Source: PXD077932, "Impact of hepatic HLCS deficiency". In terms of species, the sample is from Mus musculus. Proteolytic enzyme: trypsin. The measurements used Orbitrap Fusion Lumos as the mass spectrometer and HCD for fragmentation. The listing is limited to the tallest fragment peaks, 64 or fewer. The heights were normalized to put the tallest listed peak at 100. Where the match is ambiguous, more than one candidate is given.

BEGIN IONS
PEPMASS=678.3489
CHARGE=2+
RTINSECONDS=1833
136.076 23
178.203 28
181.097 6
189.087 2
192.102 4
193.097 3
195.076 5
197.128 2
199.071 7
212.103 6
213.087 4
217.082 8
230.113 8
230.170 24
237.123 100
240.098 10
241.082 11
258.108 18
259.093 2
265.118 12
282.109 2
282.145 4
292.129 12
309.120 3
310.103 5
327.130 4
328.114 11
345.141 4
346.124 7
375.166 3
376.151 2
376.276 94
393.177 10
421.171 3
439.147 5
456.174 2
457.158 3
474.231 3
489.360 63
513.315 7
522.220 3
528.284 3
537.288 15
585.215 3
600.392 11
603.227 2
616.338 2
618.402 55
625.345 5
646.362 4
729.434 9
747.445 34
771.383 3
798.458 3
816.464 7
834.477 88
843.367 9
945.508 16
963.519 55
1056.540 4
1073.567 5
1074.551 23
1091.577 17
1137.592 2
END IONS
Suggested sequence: TYQESEEIK(+229.16)
Probability correct: 99%
PTMs: a TMT 6/10/11-plex tag on K9 | Chemical formula: C56[13C]4H95N12[15N]O22 | Calculated mass: 1354.6819 Da | Error: +1.0 ppm | Cleavages seen: 7 of 8 | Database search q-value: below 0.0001 | From protein: Coiled-coil domain-containing protein 186 (Ccdc186, Q8C9S4) | Organism: Mus musculus | Residues whose order the peaks leave open: T1-Y2
Peaks accounted for:
136.076	imm. Y
189.087	ES-CO internal
199.071	ES-H2O internal
217.082	ES internal
230.113	QE-CO internal
230.170	whole tag
237.123	a2
240.098	QE-H2O internal
241.082	EE-H2O internal
258.108	QE internal
259.093	EE internal
265.118	b2
292.129	YQ internal
327.130	QES-H2O internal
328.114	ESE-H2O internal
345.141	QES internal
346.124	ESE internal
375.166	b3-H2O
376.151	b3-NH3
376.276	y1
393.177	b3
421.171	YQE internal
489.360	y2
522.220	b4
537.288	y7-H2O^2
600.392	y3-H2O
618.402	y3
729.434	y4-H2O
747.445	y4
816.464	y5-H2O
834.477	y5
945.508	y6-H2O
963.519	y6
1073.567	y7-H2O
1074.551	y7-NH3
1091.577	y7